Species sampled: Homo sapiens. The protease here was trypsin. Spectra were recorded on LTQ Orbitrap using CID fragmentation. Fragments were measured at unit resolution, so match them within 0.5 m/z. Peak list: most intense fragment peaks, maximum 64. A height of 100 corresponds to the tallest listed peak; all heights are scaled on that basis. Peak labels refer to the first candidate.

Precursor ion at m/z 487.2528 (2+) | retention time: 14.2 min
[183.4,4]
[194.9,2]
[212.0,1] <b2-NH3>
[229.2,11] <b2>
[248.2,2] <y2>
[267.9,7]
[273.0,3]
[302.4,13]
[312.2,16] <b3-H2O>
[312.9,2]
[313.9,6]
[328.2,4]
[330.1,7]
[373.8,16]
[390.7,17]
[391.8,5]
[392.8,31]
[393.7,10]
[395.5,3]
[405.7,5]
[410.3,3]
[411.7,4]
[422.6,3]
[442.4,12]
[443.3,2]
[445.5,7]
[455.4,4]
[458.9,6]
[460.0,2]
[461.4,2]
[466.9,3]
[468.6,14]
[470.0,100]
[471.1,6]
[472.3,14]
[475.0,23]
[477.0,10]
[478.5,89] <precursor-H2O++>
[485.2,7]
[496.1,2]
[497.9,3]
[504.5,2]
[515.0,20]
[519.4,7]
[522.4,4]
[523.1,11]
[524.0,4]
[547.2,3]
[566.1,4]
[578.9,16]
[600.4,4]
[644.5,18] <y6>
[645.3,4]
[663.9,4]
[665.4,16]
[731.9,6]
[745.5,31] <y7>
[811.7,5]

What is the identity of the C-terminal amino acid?
K, that is, lysine.

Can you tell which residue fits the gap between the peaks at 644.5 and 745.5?
The observed gap, 101.0, agrees with the residue mass of threonine (T), 101.0.

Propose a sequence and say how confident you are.
NNTEAPVTK
Estimated probability: 90%

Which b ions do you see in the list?
b2.